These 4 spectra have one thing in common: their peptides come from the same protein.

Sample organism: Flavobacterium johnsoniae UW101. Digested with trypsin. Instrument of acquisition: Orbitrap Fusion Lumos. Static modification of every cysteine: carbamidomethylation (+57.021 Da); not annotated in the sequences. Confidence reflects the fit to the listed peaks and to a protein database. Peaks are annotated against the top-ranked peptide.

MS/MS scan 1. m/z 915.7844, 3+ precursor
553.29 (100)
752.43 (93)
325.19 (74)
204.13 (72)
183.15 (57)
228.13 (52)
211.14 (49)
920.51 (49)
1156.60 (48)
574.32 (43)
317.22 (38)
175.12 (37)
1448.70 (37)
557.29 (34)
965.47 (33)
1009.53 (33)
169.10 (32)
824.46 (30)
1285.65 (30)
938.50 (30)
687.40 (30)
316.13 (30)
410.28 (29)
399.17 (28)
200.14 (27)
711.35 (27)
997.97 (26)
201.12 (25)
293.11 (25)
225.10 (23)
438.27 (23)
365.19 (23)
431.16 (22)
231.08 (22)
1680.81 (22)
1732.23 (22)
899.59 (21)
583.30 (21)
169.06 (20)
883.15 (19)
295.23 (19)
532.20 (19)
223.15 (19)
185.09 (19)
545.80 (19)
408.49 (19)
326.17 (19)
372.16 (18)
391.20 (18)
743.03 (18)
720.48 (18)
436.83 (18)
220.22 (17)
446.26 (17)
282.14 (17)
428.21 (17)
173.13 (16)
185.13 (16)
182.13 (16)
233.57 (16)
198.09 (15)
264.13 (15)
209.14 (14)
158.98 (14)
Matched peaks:
m/z 204.13: y2 +GK
m/z 317.22: y3 +L
m/z 446.26: y4 +E
m/z 574.32: y5 +Q
m/z 687.40: y6 +I
m/z 824.46: y7 +H
m/z 938.50: y8 +N
m/z 1009.53: y9 +A
m/z 1156.60: y10 +F
m/z 1285.65: y11 +E
m/z 1448.70: y12 +Y
m/z 200.14: b2 +KA
m/z 410.28: b4 +PL
m/z 752.43: b7 +NLD
m/z 920.51: b9 +PA
m/z 557.29: y5-NH3
m/z 182.13: b2-H2O
m/z 316.13: internal PAM(+15.99)
m/z 325.19: internal PLN
m/z 326.17: internal LDP
m/z 365.19: internal NHI
m/z 428.21: internal QELG
m/z 431.16: internal DPAM(+15.99)
m/z 438.27: internal PLNL
m/z 553.29: internal PLNLD
Sequence: KAPLNLDPAM(+15.99)TEYEFANHIQELGK, 99%

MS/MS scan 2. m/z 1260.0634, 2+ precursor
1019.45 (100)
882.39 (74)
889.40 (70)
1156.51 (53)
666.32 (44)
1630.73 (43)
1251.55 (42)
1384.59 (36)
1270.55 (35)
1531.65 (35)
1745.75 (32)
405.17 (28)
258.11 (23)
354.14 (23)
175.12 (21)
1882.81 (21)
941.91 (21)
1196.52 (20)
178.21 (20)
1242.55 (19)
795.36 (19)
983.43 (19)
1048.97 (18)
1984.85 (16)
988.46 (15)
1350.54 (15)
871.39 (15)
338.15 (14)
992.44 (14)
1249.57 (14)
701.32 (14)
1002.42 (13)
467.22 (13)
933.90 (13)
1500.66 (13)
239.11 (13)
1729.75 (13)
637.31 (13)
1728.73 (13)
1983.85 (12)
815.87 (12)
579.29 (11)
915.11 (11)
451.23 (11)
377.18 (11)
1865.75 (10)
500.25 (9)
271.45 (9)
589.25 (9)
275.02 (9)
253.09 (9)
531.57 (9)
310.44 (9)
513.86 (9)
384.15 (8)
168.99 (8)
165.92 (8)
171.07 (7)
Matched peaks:
m/z 175.12: y1 +R
m/z 338.15: y2 +M(+31.99)
m/z 451.23: y3 +L
m/z 579.29: y4 +Q
m/z 666.32: y5 +S
m/z 795.36: y6 +E
m/z 882.39: y7 +S
m/z 1019.45: y8 +H
m/z 1156.51: y9 +H
m/z 1270.55: y10 +N
m/z 1384.59: y11 +N
m/z 1531.65: y12 +F
m/z 1630.73: y13 +V
m/z 815.87: y13++
m/z 1745.75: y14 +D
m/z 1882.81: y15 +H
m/z 941.91: y15++
m/z 1983.85: y16 +T
m/z 992.44: y16++
m/z 1048.97: y17++ +L
m/z 637.31: b6
m/z 889.40: b8 +HD
m/z 988.46: b9 +V
m/z 1249.57: b11 +FN
m/z 1500.66: b13 +NH
m/z 1002.42: y8-NH3
m/z 1728.73: y14-NH3
m/z 983.43: y16-H2O++
m/z 171.07: b2-H2O
m/z 258.11: b3-H2O
m/z 405.17: b4-H2O
m/z 871.39: b8-H2O
m/z 1251.55: parent-NH3++
m/z 239.11: internal TH
m/z 253.09: internal HD
m/z 354.14: internal THD
m/z 467.22: internal LTHD
m/z 1984.85: y16 isotope
Sequence: TSSFLTHDVFNNHHSESQLM(+31.99)R, 90%

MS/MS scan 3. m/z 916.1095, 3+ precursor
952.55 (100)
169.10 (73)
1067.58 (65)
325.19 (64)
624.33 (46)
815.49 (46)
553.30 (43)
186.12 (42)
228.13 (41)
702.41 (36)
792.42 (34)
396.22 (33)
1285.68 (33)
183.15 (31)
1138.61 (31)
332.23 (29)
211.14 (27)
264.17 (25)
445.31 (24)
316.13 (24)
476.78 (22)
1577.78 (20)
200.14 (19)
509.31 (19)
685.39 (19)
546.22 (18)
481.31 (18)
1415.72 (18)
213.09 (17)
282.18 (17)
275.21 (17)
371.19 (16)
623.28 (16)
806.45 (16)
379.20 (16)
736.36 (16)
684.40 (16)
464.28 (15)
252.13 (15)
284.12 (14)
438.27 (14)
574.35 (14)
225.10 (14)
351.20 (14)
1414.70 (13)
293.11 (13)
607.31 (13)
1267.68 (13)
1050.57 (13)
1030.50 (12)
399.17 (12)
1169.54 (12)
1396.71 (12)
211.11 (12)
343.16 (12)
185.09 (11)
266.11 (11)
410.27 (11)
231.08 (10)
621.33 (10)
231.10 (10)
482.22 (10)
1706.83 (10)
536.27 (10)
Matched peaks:
m/z 275.21: y2 +KK
m/z 332.23: y3 +G
m/z 445.31: y4 +L
m/z 574.35: y5 +E
m/z 702.41: y6 +Q
m/z 815.49: y7 +I
m/z 952.55: y8 +H
m/z 476.78: y8++
m/z 1067.58: y9 +N(+0.98)
m/z 1138.61: y10 +A
m/z 1285.68: y11 +F
m/z 1577.78: y13 +YE
m/z 1706.83: y14 +E
m/z 169.10: b2 +AP
m/z 282.18: b3 +L
m/z 396.22: b4 +N
m/z 509.31: b5 +L
m/z 624.33: b6 +D
m/z 792.42: b8 +PA
m/z 1169.54: b11 +M(+15.99)TE
m/z 684.40: y6-H2O
m/z 685.39: y6-NH3
m/z 1267.68: y11-H2O
m/z 1396.71: y12-H2O
m/z 264.17: b3-H2O
m/z 379.20: b4-NH3
m/z 607.31: b6-NH3
m/z 481.31: a5
m/z 183.15: internal PL-CO
m/z 185.09: internal DP-CO
m/z 186.12: internal GK
m/z 200.14: internal LN-CO
m/z 211.14: internal PL
m/z 213.09: internal DP
m/z 228.13: internal LN
m/z 231.10: internal TE
m/z 284.12: internal DPA
m/z 293.11: internal EY
m/z 316.13: internal PAM(+15.99)
m/z 325.19: internal PLN
m/z 343.16: internal NLD
m/z 371.19: internal IQE
m/z 438.27: internal PLNL
m/z 546.22: internal PAM(+15.99)TE
m/z 553.30: internal PLNLD
Sequence: APLNLDPAM(+15.99)TEYEFAN(+0.98)HIQELGKK, 98%

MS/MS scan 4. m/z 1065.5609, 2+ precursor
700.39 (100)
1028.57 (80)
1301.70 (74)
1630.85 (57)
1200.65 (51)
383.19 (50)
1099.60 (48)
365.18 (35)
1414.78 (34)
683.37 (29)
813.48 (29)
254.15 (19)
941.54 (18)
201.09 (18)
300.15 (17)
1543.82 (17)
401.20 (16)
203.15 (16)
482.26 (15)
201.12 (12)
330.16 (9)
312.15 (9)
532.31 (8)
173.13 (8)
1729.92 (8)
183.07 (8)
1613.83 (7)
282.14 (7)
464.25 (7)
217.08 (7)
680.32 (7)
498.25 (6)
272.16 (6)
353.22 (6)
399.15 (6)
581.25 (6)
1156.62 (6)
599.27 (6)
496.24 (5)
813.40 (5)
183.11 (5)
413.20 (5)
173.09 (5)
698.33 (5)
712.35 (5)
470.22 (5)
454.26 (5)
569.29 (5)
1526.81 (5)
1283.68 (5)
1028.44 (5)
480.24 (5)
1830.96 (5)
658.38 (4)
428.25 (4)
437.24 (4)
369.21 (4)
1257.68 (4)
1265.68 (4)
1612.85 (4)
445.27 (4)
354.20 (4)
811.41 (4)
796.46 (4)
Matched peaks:
m/z 203.15: y1 +R(+28.03)
m/z 445.27: y3 +LE
m/z 532.31: y4 +S
m/z 700.39: y6 +PA
m/z 813.48: y7 +L
m/z 941.54: y8 +Q
m/z 1028.57: y9 +S
m/z 1099.60: y10 +A
m/z 1200.65: y11 +T
m/z 1301.70: y12 +T
m/z 1414.78: y13 +L
m/z 1543.82: y14 +E
m/z 1630.85: y15 +S
m/z 1729.92: y16 +V
m/z 1830.96: y17 +T
m/z 201.09: b2 +EA
m/z 300.15: b3 +V
m/z 401.20: b4 +T
m/z 428.25: y3-NH3
m/z 683.37: y6-NH3
m/z 796.46: y7-NH3
m/z 1283.68: y12-H2O
m/z 1612.85: y15-H2O
m/z 1613.83: y15-NH3
m/z 183.07: b2-H2O
m/z 282.14: b3-H2O
m/z 383.19: b4-H2O
m/z 482.26: b5-H2O
m/z 569.29: b6-H2O
m/z 698.33: b7-H2O
m/z 811.41: b8-H2O
m/z 173.09: a2
m/z 272.16: a3
m/z 173.13: internal VT-CO
m/z 183.11: internal VT-H2O
m/z 201.12: internal VT
m/z 217.08: internal SE
m/z 312.15: internal SEL-H2O
m/z 330.16: internal SEL
m/z 498.25: internal PASLE
Sequence: EAVTVSELTTASQLPASLER(+28.03), 90%

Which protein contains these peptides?
Glycine dehydrogenase (decarboxylating) (gcvP, A5FMT0).

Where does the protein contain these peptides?
KAPLNLDPAMTEYEFANHIQELGK (45-68), APLNLDPAMTEYEFANHIQELGKK (46-69), EAVTVSELTTASQLPASLER (442-461), TSSFLTHDVFNNHHSESQLMR (462-482).

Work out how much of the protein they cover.
They cover 7% of the protein, 66 of its 949 residues.